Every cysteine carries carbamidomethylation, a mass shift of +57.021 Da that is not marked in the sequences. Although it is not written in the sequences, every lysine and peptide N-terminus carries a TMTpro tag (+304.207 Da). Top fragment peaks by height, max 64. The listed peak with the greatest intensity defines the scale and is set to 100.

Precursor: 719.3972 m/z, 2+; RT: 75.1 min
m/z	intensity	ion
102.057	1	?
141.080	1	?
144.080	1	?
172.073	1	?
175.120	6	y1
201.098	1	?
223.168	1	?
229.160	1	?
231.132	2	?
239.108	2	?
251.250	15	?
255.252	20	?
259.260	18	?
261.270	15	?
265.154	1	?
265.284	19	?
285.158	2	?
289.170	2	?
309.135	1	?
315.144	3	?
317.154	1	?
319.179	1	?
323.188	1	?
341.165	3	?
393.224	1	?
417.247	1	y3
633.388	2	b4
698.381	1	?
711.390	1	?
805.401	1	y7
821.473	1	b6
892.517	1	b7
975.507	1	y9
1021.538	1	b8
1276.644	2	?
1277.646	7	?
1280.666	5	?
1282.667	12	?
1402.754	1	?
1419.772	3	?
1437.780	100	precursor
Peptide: GTGISTAELER (0.90)
PTMs: only the fixed ones; Molecular formula: C54[13C]7H105N15[15N]2O22; Share of listed intensity explained: 44%; Cleavages seen: 6 of 10; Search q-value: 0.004; Precursor neutral mass: 1436.780 Da; Order taken from the database: G1-T2, G3-I4, S5-T6, L9-E10

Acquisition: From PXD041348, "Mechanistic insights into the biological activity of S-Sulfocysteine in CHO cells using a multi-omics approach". The sample was taken from Cricetulus griseus. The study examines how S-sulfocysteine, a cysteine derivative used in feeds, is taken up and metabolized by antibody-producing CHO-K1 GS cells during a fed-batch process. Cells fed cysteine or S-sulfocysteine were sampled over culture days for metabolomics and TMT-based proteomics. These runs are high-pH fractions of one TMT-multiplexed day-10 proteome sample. Sample details: run type: fraction series; strain: CHO-K1 GS; material: cells; extract: tryptic peptides, high pH reversed-phase fraction; fraction: fraction 1. For digestion, trypsin was used. Instrument | timsTOF Pro.